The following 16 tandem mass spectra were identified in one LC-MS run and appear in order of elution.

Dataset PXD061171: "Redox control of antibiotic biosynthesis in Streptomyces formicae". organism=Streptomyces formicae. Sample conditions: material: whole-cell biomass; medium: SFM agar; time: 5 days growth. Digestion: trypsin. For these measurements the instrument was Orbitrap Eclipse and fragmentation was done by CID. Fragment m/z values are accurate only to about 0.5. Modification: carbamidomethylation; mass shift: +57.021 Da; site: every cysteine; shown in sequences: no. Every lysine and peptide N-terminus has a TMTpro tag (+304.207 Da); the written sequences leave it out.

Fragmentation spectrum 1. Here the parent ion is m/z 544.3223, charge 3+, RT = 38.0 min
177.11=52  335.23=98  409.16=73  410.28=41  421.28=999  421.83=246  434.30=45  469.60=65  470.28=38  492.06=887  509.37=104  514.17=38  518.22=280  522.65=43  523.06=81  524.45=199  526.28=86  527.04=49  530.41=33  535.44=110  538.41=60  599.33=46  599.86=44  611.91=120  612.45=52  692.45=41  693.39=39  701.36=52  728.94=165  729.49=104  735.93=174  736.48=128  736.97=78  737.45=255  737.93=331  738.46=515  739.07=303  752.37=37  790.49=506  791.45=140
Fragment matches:
mz,ion
409.16,y3
421.28,y4 2+
514.17,y6 2+
599.33,y8 2+
434.30,b1
790.49,b5
611.91,b6 2+
728.94,b8 2+
538.41,p-H2O 3+
791.45,b5 13C
Match: EAVADKPHR (confidence 99%)

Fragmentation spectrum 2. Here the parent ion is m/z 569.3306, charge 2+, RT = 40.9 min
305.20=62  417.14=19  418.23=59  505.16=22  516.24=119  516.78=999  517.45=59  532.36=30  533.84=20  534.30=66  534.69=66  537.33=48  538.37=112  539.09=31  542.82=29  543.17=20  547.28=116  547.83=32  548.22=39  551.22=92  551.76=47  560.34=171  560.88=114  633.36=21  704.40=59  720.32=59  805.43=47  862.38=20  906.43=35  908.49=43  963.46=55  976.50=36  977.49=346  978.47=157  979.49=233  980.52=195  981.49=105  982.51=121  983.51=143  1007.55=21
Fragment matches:
mz,ion
505.16,y5
720.32,y7
418.23,b1
532.36,b2
633.36,b3
704.40,b4
805.43,b5
862.38,b6
963.46,b7
417.14,y4-NH3
560.34,p-H2O 2+
Match: LNTATGTR (confidence 90%)

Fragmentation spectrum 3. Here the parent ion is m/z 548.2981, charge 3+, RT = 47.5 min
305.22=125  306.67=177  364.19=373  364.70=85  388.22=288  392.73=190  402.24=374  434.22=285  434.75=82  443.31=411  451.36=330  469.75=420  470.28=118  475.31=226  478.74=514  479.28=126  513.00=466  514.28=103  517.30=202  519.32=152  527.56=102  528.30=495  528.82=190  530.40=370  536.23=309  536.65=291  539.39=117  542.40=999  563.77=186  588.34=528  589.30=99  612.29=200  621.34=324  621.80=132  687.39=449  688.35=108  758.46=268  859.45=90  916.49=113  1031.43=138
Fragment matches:
mz,ion
402.24,y4
517.30,y5
588.34,y6
687.39,y7
758.46,y8
859.45,y9
916.49,y10
1031.43,y11
475.31,b2
306.67,b3 2+
364.19,b4 2+
392.73,b5 2+
443.31,b6 2+
478.74,b7 2+
528.30,b8 2+
563.77,b9 2+
621.34,b10 2+
469.75,b7-H2O 2+
519.32,b8-H2O 2+
612.29,b10-H2O 2+ or b3
542.40,p-H2O 3+
589.30,y6 13C
688.35,y7 13C
Match: GLHDGTAVADGGIR (confidence 99%)

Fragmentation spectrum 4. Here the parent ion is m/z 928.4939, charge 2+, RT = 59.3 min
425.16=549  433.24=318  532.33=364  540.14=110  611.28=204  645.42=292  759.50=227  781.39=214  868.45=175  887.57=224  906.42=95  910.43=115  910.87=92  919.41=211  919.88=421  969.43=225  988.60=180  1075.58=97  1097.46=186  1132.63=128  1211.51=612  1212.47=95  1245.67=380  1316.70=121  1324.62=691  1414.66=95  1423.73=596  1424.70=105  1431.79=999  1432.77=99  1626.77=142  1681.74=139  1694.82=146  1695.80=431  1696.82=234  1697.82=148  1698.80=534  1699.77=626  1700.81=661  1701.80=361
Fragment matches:
mz,ion
425.16,y3
540.14,y4
611.28,y5
781.39,y7
868.45,y8
969.43,y9
1097.46,y10
1211.51,y11
1324.62,y12
1423.73,y13
433.24,b1
532.33,b2
645.42,b3
759.50,b4
887.57,b5
988.60,b6
1075.58,b7
1132.63,b8
1245.67,b9
1316.70,b10
1431.79,b11
1681.74,b13
1414.66,b11-NH3
919.88,p-H2O 2+
1212.47,y11 13C
1424.70,y13 13C
1432.77,b11 13C
Match: QVLNQTSGIADYSR (confidence 99%)

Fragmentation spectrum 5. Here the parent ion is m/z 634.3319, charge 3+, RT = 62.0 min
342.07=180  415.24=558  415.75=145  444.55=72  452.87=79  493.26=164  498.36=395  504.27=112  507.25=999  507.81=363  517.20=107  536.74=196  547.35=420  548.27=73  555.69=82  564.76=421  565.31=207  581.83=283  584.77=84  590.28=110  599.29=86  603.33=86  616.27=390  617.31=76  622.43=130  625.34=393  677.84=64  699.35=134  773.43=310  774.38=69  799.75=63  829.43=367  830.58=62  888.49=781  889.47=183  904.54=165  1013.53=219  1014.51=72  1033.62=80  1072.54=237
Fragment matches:
mz,ion
504.27,y4
603.33,y5
829.43,y7
415.24,y7 2+
1013.53,y9
507.25,y9 2+
564.76,y10 2+
677.84,y12 2+
547.35,b2
773.43,b4
888.49,b5
493.26,b6 2+
1072.54,b7
536.74,b7 2+
699.35,b10 2+
799.75,b12 2+
616.27,a3
548.27,b2 13C
774.38,b4 13C
830.58,y7 13C
889.47,b5 13C
1014.51,y9 13C
Match: LEPEDPSPEVTVER (confidence 90%)

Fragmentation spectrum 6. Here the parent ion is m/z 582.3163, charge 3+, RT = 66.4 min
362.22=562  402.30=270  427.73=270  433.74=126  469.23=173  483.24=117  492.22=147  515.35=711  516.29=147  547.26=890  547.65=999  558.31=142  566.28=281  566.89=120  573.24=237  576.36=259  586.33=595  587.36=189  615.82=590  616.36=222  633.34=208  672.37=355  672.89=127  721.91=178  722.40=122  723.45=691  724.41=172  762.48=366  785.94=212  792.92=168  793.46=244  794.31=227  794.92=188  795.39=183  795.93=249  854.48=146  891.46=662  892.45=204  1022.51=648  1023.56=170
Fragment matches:
mz,ion
402.30,y3
515.35,y4
586.33,y5
723.45,y6
362.22,y6 2+
854.48,y7
427.73,y7 2+
492.22,y8 2+
576.36,b3
633.34,b4
762.48,b5
891.46,b6
1022.51,b7
615.82,b9 2+
672.37,b10 2+
721.91,b11 2+
785.94,b12 2+
483.24,y8-H2O 2+
558.31,b3-H2O
516.29,y4 13C
587.36,y5 13C
724.41,y6 13C
892.45,b6 13C
1023.56,b7 13C
Match: ATVGEEMHALVQR (confidence 99%)

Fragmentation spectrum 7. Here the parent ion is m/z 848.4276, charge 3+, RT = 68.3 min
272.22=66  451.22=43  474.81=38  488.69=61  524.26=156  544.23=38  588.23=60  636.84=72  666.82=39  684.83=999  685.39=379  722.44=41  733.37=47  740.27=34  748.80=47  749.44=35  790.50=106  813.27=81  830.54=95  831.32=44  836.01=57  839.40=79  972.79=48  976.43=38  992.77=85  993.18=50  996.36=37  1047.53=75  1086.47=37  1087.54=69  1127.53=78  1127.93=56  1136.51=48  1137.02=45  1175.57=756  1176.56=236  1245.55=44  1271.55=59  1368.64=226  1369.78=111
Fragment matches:
mz,ion
272.22,y2
1087.54,y11
544.23,y11 2+
1271.55,y13
1368.64,y14
684.83,y14 2+
748.80,y15 2+
733.37,b4
790.50,b5
976.43,b6
1047.53,b7
524.26,b7 2+
1175.57,b8
1136.51,b20 2+
1127.53,b20-H2O 2+
1176.56,b8 13C
Match: ELGEGWAQPPSPSAATEASTPR (confidence 90%)

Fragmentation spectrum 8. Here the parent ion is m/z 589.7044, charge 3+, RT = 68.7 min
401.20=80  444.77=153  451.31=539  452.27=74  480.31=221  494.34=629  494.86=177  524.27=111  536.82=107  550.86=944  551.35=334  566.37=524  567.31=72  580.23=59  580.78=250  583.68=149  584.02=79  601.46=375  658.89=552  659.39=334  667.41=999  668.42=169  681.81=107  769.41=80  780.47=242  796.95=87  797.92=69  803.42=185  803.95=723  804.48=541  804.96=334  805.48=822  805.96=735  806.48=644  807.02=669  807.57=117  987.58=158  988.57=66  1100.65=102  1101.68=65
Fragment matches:
mz,ion
451.31,y1
566.37,y2
667.41,y3
780.47,y4
401.20,b4 2+
444.77,b5 2+
987.58,b6
494.34,b6 2+
1100.65,b7
550.86,b7 2+
601.46,b8 2+
658.89,b9 2+
583.68,p-H2O 3+
452.27,y1 13C
567.31,y2 13C
668.42,y3 13C
988.57,b6 13C
1101.68,b7 13C
Match: RQVLSVITDK (confidence 99%)

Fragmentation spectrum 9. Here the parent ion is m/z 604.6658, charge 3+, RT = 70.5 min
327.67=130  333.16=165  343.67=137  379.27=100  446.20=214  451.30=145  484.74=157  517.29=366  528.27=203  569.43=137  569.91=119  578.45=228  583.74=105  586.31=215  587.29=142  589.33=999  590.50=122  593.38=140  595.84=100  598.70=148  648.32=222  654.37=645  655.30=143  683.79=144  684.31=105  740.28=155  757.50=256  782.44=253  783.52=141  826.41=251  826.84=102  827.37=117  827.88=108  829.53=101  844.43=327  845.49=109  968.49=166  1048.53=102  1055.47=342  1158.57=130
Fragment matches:
mz,ion
333.16,y3
446.20,y4
517.29,y5
654.37,y6
327.67,y6 2+
782.44,y7
968.49,y8
484.74,y8 2+
1055.47,y9
528.27,y9 2+
589.33,b3
757.50,b5
844.43,b6
1158.57,b8
648.32,b9 2+
683.79,b10 2+
826.41,b6-H2O
598.70,p-H2O 3+
590.50,b3 13C
655.30,y6 13C
783.52,y7 13C
845.49,b6 13C
Match: IGNPASWQHALSAR (confidence 99%)

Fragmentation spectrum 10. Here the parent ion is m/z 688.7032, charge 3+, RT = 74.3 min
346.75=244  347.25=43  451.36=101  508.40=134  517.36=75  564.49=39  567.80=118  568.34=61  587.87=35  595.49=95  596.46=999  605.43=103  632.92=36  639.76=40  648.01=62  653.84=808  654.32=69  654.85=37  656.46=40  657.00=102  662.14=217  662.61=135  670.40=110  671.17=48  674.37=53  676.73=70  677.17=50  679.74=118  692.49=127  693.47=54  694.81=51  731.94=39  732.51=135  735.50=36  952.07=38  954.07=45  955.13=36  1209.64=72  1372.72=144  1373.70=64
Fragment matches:
mz,ion
451.36,y1
508.40,y2
595.49,y3
692.49,y4
346.75,y4 2+
1209.64,b8
605.43,b8 2+
1372.72,b9
735.50,b10 2+
517.36,b6-H2O 2+
567.80,b7-H2O 2+
596.46,b8-H2O 2+
693.47,y4 13C
1373.70,b9 13C
Match: YAYFTTTGYPSGK (confidence 90%)

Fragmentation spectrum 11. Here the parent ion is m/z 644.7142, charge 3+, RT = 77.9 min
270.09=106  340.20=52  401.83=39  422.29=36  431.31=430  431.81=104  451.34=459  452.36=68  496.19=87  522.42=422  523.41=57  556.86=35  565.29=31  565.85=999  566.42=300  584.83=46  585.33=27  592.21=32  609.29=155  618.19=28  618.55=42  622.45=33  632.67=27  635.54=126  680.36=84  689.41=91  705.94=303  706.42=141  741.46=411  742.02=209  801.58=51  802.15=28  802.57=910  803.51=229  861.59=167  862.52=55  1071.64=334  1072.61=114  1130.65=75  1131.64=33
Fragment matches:
mz,ion
451.34,y1
522.42,y2
635.54,y3
861.59,y5
431.31,y5 2+
1130.65,y8
565.85,y8 2+
622.45,y9 2+
689.41,b4
802.57,b5
401.83,b5 2+
1071.64,b8
584.83,b9 2+
705.94,b11 2+
741.46,b12 2+
556.86,y8-H2O 2+
452.36,y1 13C
523.41,y2 13C
803.51,b5 13C
862.52,y5 13C
1072.61,b8 13C
1131.64,y8 13C
Match: IAEALPGDPELAK (confidence 99%)

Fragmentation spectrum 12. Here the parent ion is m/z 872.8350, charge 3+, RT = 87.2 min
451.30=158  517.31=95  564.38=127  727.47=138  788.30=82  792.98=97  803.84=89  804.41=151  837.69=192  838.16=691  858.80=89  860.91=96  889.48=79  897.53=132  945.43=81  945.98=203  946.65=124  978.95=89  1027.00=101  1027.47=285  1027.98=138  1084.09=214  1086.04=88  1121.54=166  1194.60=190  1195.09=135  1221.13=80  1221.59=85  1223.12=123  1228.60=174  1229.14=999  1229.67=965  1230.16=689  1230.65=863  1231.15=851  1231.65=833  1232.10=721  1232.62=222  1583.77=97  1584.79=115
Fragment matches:
mz,ion
451.30,y1
564.38,y2
727.47,y3
897.53,y5
1583.77,y11
978.95,y14 2+
1086.04,y16 2+
517.31,b7 2+
804.41,b12 2+
860.91,b13 2+
889.48,b14 2+
945.98,b15 2+
1027.47,b16 2+
1084.09,b17 2+
1121.54,y17 2+ or y7-H2O
1584.79,y11 13C
Match: AATLTDRPPYSEIGLYLK (confidence 90%)

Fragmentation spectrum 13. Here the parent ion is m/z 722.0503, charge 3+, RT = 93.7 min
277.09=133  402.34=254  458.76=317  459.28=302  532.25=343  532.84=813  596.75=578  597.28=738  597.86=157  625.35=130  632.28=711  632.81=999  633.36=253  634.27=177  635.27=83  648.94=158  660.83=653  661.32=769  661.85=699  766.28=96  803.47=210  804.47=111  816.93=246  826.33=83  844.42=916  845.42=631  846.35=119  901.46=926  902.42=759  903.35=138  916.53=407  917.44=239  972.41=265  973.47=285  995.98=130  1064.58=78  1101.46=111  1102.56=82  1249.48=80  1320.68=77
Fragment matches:
mz,ion
634.27,y5
844.42,y7
901.46,y8
972.41,y9
1101.46,y10
803.47,b6
402.34,b6 2+
916.53,b7
458.76,b7 2+
532.25,b8 2+
597.28,b9 2+
632.81,b10 2+
1320.68,b11
661.32,b11 2+
766.28,b13 2+
816.93,b14 2+
995.98,b17 2+
826.33,y7-H2O
635.27,y5 13C
804.47,b6 13C
917.44,b7 13C
1102.56,y10 13C
Match: AVAEGALFEAGPLTDGWR (confidence 99%)

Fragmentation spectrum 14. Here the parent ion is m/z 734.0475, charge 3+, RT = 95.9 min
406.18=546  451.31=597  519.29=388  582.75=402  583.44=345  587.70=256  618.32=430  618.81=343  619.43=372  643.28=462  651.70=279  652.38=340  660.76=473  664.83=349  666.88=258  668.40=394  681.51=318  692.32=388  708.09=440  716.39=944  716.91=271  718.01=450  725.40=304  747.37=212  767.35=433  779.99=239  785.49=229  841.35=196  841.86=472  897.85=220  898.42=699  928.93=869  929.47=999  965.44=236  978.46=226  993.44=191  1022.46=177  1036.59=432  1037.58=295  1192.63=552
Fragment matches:
mz,ion
406.18,y3
519.29,y4
747.37,y6
965.44,y8
1036.59,y9
583.44,y10 2+
582.75,b8 2+
618.32,b9 2+
692.32,b10 2+
841.86,b13 2+
898.42,b14 2+
978.46,b15 2+
1037.58,y9 13C
Match: ELSATTQEAFADLLCAR (confidence 90%)

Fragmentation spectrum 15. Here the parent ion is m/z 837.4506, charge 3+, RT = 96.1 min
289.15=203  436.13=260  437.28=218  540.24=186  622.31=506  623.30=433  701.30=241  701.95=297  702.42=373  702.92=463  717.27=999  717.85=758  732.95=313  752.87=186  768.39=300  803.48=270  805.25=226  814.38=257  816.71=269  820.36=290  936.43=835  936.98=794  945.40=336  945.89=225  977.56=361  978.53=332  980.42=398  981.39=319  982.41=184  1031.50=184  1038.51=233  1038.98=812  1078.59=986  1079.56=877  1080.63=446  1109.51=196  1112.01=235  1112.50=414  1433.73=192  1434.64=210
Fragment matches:
mz,ion
289.15,y3
436.13,y4
622.31,y5
980.42,y9
701.30,b4
814.38,b5
977.56,b6
1078.59,b7
701.95,b10 2+
945.40,b15 2+
1038.51,b16 2+
1112.01,b17 2+
717.27,y13 2+ or y6-H2O
Match: ALPDLYTPQVQGSTLWFGGR (confidence 90%)

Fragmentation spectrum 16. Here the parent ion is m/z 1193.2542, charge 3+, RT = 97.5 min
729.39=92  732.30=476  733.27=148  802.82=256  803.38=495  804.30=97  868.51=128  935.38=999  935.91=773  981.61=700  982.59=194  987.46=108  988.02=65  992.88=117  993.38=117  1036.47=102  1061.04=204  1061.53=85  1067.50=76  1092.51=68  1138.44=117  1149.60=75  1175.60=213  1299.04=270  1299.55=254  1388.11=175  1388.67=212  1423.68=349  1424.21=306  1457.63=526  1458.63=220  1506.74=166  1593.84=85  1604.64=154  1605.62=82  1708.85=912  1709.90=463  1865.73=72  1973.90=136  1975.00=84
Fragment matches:
mz,ion
732.30,y6
803.38,y7
1457.63,y13
729.39,y13 2+
1604.64,y14
802.82,y14 2+
935.38,y17 2+
993.38,y18 2+
1036.47,y19 2+
1092.51,y20 2+
1299.04,y24 2+
868.51,b5
981.61,b6
1506.74,b11
1708.85,b13
1973.90,b16
987.46,b16 2+
1061.04,b17 2+
1388.67,b23 2+
1423.68,b24 2+
1593.84,b12 or y29 2+
733.27,y6 13C
804.30,y7 13C
982.59,b6 13C
1458.63,y13 13C
1605.62,y14 13C
1709.90,b13 13C
1975.00,b16 13C
Match: SLLSYLPSNNLSDPPAFPEEADLAPTDEDR (confidence 90%)